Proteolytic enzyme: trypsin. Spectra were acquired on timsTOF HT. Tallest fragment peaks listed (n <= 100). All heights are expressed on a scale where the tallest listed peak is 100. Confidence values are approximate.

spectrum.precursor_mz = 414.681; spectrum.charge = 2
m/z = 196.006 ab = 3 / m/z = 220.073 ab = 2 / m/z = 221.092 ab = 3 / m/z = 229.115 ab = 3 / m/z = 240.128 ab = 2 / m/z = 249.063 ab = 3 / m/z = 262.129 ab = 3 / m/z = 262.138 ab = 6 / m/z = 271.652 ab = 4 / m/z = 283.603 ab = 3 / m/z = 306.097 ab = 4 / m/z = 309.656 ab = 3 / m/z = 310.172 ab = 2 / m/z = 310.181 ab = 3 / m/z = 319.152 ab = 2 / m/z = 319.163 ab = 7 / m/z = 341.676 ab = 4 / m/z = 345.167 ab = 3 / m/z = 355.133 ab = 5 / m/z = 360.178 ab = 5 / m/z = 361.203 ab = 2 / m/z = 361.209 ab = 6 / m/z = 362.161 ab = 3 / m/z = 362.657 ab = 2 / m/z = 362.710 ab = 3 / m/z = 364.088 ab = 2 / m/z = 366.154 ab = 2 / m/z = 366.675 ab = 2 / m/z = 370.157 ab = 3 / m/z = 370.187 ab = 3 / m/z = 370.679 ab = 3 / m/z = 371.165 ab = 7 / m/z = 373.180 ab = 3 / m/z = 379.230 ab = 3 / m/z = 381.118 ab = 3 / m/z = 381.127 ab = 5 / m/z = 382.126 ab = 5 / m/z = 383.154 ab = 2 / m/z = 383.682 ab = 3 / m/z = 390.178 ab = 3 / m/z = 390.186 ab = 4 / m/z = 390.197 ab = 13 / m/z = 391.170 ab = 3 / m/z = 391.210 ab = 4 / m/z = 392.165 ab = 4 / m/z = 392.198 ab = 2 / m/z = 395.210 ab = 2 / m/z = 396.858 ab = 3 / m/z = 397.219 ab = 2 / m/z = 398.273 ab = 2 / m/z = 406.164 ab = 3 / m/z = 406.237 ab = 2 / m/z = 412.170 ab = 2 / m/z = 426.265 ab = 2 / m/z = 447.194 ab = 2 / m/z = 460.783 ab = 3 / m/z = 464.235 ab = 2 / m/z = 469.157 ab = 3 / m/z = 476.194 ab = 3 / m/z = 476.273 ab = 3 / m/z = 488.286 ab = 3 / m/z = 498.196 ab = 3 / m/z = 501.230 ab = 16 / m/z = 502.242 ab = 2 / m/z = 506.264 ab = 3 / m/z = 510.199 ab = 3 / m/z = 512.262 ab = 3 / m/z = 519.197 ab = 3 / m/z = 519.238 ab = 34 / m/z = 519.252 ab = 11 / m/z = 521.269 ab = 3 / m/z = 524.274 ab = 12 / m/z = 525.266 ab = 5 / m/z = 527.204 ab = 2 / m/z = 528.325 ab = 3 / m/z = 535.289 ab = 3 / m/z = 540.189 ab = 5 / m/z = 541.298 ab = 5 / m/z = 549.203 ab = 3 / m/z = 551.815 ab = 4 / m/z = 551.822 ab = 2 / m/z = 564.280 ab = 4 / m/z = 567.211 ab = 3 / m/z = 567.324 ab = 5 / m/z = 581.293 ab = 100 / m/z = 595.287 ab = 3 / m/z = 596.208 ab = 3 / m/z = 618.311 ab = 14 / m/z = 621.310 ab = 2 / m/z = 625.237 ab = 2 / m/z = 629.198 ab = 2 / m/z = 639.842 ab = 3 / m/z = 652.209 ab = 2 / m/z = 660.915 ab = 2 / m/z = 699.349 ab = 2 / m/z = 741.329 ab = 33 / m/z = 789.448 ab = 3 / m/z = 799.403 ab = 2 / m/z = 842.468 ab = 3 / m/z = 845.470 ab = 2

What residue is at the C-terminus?
Lysine, K.

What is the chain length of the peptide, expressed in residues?
Residues: 7.

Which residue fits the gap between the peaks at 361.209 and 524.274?
The residue mass of tyrosine (Y) is 163.063, which matches the gap of 163.065.

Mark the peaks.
{"581.293": "y5", "741.329": "y6", "524.274": "y4", "371.165": "y6 2+", "361.209": "y3", "262.138": "y2", "362.161": "y6-H2O 2+", "406.164": "p-NH3 2+", "506.264": "y4-H2O", "362.657": "y6-NH3 2+", "220.073": "a2"}

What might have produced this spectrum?
#1 SC[Carbamidomethyl]GYVDK (prob. 0.98)

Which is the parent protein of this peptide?
Uncharacterized protein (NEF87_004536, A0ABY6HXJ6), residues 72 to 78.